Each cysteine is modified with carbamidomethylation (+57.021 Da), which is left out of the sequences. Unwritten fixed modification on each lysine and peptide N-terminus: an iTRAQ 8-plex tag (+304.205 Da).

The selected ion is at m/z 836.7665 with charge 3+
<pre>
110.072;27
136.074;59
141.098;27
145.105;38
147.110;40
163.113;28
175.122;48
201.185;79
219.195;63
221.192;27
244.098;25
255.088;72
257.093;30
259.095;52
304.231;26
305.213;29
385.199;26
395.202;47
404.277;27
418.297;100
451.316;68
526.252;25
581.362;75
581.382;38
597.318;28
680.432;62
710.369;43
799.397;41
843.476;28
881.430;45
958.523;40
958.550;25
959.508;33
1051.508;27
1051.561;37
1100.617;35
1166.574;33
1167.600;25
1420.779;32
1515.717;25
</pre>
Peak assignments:
  175.122 y1 +R
  395.202 y3 +YG
  526.252 y4 +M
  881.430 y7 +NQL
  1166.574 y10 +DGL
  418.297 b1 +I
  581.362 b2 +Y
  680.432 b3 +V
  843.476 b4 +Y
  958.523 b5 +D
  136.074 Y immonium
  305.213 intact tag
Proposed peptides:
  IYVYDAAEIDGLNQLMYGR | secure
Calculated mass: 2507.2673 Da
Intensity explained: 36%
Backbone bonds with an ion: 10 of 18
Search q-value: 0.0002
Neutral mass: 2507.278 Da

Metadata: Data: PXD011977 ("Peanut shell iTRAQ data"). The sample was taken from Arachis hypogaea. Experimental condition: run type: fraction series; material: shell; extract: high-pH reversed-phase peptide fraction; itraq channels: mixed treatment conditions. The digesting enzyme was trypsin. Data were collected on TripleTOF 5600.